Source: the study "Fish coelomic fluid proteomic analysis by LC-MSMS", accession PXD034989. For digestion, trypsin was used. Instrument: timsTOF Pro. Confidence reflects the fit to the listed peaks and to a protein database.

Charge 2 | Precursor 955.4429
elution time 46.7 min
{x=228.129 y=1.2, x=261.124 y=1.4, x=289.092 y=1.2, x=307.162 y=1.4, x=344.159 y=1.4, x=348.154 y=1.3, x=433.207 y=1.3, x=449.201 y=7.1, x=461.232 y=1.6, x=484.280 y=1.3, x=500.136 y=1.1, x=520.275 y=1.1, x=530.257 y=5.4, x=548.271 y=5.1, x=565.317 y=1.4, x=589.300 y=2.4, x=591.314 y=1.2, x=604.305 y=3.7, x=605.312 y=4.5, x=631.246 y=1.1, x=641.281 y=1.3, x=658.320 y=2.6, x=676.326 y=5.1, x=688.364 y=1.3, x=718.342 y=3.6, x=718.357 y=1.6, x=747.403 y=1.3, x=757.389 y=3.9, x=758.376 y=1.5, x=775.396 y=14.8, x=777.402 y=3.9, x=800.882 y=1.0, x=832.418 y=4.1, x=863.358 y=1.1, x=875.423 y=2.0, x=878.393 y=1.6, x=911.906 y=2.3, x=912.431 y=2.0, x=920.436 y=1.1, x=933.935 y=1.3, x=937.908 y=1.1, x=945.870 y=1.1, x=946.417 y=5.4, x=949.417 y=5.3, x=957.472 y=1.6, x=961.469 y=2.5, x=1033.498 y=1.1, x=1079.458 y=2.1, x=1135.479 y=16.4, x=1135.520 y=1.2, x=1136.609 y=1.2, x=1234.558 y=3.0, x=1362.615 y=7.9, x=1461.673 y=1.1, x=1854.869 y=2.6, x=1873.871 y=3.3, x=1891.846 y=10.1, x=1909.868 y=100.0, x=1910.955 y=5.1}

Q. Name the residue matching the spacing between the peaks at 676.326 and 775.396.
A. The difference is 99.070, which corresponds to valine (V), residue mass 99.068.

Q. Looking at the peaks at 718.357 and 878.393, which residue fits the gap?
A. The spacing of 160.036 matches cysteine (C) with carbamidomethylation, whose residue mass is 160.031.

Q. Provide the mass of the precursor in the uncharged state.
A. 1908.871 Da [(m/z − 1.00728) × 2].

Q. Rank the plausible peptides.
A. SPYTVQVGEAC[Carbamidomethyl]NPSLC[Carbamidomethyl]K
ID confidence: 0.99

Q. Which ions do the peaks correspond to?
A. 1909.868: parent; 1135.479: y10; 775.396: b7; 1362.615: y12; 449.201: b4; 530.257: b5-H2O; 949.417: y8; 548.271: b5; 676.326: b6; 832.418: b8; 757.389: b7-H2O; 604.305: y5; 1234.558: y11; 658.320: b6-H2O; 961.469: b9; 589.300: internal PYTVQ; 718.357: y6; 878.393: y7; 758.376: b7-NH3; 348.154: b3; 747.403: a7; 688.364: internal PYTVQV; 520.275: a5; 1461.673: y13

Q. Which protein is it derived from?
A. Filamin-A (flna, A0A6P6MMG2, Carassius auratus), residues 472 to 488.

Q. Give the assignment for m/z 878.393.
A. The signal at m/z 878.393 is annotated y7: the last 7 residues (CNPSLCK), charge 1+.

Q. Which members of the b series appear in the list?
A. b3, b4, b5, b6, b7, b8 and b9.